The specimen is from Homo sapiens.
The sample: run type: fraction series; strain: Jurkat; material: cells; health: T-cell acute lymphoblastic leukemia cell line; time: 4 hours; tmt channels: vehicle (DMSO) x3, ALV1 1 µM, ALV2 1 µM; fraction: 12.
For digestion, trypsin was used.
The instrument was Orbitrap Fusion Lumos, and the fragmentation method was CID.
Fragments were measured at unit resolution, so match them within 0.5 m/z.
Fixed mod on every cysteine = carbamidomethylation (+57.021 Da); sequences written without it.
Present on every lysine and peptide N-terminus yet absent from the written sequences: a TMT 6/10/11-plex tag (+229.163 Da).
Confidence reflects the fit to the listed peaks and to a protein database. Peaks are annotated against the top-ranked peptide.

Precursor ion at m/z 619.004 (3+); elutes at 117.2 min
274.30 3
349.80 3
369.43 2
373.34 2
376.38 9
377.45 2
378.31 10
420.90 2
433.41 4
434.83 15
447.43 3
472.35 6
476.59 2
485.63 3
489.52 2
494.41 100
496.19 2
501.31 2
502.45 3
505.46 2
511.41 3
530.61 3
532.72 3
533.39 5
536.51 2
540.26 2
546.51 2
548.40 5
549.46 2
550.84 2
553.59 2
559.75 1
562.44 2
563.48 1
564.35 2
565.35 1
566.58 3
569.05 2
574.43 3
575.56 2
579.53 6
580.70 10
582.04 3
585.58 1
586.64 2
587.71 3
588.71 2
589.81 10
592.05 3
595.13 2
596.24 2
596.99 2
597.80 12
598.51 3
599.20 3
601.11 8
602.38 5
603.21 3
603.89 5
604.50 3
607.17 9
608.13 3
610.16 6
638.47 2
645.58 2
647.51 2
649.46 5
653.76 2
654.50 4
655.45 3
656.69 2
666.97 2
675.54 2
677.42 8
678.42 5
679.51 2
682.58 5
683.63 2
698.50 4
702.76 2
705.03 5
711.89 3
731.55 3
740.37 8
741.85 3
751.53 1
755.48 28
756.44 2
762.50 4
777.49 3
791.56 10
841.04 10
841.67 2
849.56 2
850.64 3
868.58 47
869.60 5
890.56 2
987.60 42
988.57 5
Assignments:
ion	m/z
y2 +VR	274.30
y4 +EV	502.45
y5 +M(ox)	649.46
y6 +L	762.50
y7 +Q	890.56
y8 +P	987.60
y8++	494.41
y9++ +L	550.84
b3 +GNA	472.35
b5 +PE	698.50
b6 +G	755.48
b6++	378.31
b7 +L	868.58
b7++	434.83
b11++	677.42
b13++ +EV	791.56
b14++ +V	841.04
b6 iso1	756.44
b7 iso1	869.60
y8 iso1	988.57
Possible sequences:
1. GNAPEGLPQLM(ox)EVVR - almost certain, 99%
Chemical formula: C77[13C]4H136N21[15N]O25S
Theoretical neutral mass: 1853.9872 Da
Share of listed intensity explained: 55%
Cleavages seen: 10 of 14
Protein: CCR4-NOT transcription complex subunit 1 (CNOT1, A5YKK6)
Position in protein: 1800-1814
Species: Homo sapiens